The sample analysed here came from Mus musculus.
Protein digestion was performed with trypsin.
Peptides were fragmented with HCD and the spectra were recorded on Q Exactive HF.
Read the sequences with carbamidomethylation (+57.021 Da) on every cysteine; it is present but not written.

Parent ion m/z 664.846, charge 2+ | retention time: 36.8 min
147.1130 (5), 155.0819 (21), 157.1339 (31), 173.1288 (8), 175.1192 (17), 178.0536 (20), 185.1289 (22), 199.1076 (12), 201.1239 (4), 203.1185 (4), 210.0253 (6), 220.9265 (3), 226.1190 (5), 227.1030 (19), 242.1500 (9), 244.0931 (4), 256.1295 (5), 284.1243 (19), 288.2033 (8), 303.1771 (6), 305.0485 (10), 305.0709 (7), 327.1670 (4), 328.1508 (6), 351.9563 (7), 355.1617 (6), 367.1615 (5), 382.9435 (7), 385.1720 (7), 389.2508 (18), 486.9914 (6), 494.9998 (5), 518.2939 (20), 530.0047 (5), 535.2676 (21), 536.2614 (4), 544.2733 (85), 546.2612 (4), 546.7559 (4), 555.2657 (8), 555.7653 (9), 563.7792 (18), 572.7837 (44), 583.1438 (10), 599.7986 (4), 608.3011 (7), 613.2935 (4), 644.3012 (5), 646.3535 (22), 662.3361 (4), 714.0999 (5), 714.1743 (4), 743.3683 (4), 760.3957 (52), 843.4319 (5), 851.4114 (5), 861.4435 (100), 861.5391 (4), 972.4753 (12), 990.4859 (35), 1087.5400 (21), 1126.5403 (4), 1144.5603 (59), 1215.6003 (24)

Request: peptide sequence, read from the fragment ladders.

The precursor sits at m/z 664.846 with charge 2+, so the neutral mass is 1327.677 Da.

In the y series, reading runs from the C-terminus and begins at water plus a proton (19.018):
y1 175.1192: +156.1014 = R
y2 288.2033: +113.0841 = L/I
y3 389.2508: +101.0475 = T
y4 518.2939: +129.0431 = E
y5 646.3535: +128.0596 = Q
y6 760.3957: +114.0422 = N
y7 861.4435: +101.0478 = T
y8 990.4859: +129.0424 = E
y9 1087.5400: +97.0541 = P
y10 1144.5603: +57.0203 = G
y11 1215.6003: +71.0400 = A
Last y ion to MH+: 113.08 = L/I

b ladder (N-terminus first), start = proton (1.007):
b2 185.1289: +184.1216 = a gap (could be A + L/I, in either order)
b3 242.1500: +57.0211 = G

The matched peptide reads IAGPETNQETLR and has a calculated mass of 1327.673 Da. These steps cannot tell L from I.

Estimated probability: 0.99
Interpreted peaks: 155.0819 is int(GP) | 157.1339 is a2 | 175.1192 is y1 | 185.1289 is b2 | 199.1076 is int(PE-CO) | 226.1190 is int(AGP) | 227.1030 is int(PE) | 242.1500 is b3 | 284.1243 is int(GPE) | 288.2033 is y2 | 328.1508 is int(PET) | 355.1617 is int(AGPE) | 385.1720 is int(GPET) | 389.2508 is y3 | 518.2939 is y4 | 535.2676 is y9-H2O(2+) | 544.2733 is y9(2+) | 563.7792 is y10-H2O(2+) | 572.7837 is y10(2+) | 608.3011 is y11(2+) | 646.3535 is y5 | 743.3683 is y6-NH3 | 760.3957 is y6 | 843.4319 is y7-H2O | 861.4435 is y7 | 972.4753 is y8-H2O | 990.4859 is y8 | 1087.5400 is y9 | 1126.5403 is y10-H2O | 1144.5603 is y10 | 1215.6003 is y11